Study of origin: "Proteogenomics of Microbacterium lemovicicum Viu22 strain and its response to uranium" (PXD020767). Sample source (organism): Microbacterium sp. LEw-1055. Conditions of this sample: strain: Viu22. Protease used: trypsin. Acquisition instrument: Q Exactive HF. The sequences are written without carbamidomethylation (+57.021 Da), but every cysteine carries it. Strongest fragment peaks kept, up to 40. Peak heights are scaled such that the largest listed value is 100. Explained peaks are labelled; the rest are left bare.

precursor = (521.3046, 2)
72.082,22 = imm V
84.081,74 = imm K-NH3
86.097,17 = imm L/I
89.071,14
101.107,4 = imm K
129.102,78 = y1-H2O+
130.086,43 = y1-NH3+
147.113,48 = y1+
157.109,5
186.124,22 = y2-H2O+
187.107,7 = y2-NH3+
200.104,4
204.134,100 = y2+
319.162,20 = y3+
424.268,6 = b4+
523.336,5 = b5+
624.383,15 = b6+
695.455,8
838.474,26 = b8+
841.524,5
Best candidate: RPGIVTVDGK (99%)
PTMs: none
Calculated mass: 1040.5978 Da
Precursor error: -3.1 ppm
Explained intensity: 93%
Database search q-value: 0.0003
Measured neutral mass: 1040.595 Da